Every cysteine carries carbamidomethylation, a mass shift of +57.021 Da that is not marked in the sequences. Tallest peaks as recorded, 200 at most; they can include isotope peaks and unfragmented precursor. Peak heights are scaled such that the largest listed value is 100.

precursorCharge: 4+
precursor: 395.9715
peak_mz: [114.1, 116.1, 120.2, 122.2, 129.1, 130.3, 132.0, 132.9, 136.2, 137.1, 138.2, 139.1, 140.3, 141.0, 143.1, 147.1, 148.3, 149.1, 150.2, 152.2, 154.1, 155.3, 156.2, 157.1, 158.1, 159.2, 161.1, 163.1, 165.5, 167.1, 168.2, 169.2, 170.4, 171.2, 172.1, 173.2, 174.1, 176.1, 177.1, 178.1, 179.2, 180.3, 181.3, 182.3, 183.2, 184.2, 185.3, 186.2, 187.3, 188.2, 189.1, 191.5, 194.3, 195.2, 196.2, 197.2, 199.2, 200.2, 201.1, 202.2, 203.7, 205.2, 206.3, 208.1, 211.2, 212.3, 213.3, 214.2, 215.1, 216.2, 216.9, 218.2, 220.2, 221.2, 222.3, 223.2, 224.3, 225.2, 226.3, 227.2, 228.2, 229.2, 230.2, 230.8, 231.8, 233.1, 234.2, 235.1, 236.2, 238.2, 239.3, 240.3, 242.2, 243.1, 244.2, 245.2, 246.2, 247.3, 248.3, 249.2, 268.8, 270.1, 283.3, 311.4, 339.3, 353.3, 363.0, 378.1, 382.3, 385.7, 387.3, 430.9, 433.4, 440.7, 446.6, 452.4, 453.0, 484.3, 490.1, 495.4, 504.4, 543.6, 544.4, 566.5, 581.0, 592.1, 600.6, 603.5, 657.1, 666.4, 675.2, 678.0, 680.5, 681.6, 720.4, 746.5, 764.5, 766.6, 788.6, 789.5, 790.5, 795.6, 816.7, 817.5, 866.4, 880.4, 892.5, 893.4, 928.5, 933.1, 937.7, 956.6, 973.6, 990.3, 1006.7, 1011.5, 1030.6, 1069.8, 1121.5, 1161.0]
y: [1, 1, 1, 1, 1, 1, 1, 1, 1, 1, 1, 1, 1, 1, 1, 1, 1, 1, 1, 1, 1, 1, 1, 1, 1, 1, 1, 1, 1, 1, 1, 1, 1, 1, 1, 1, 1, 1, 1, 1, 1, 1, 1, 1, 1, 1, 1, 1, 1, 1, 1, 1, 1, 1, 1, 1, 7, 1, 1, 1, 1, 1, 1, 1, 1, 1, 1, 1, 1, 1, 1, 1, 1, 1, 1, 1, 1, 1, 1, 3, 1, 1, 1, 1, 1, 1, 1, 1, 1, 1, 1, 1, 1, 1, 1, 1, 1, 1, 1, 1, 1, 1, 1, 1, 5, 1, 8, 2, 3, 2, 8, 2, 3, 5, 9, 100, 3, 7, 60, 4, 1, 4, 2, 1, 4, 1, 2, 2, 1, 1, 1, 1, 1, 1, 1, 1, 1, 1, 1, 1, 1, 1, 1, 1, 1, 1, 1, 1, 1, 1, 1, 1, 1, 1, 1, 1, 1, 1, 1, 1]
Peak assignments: y3 +LNK[Label:13C(6)15N(2)] 382.3, y4 +L 495.4, y10++ 581.0, y11+++ +H 433.4, y12+++ +G 452.4, y13+++ +I 490.1, b2 +LI 227.2, b9+++ 339.3, b10++ +A 543.6, b10+++ 363.0, b11++ +L 600.6, y12-H2O+++ 446.6, a2 199.2
ID: LIGHDIDHNALLNK[Label:13C(6)15N(2)]
Estimated confidence: 0.99
Alternative assignments: none found
Calculated monoisotopic mass: 1579.8562 Da; Bonds covered: 7 of 13; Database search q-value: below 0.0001; Organism: Staphylococcus aureus; Order taken from the database: D5-N9, L12-K14

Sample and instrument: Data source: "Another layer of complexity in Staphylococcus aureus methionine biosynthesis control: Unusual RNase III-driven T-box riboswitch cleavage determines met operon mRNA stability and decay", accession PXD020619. Sample source (organism): Staphylococcus aureus subsp. aureus str. Newman. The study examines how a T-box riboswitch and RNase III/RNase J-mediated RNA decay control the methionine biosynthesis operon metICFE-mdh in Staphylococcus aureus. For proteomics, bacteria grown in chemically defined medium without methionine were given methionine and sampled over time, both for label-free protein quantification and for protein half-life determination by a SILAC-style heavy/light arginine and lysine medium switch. Experimental condition: strain: Newman; material: cells; medium: chemically defined medium without methionine; treatment: methionine addition after methionine deprivation; dose: 10 mM methionine. Digestion was done with trypsin. Fragment masses are of low resolution, good to about 0.5 m/z.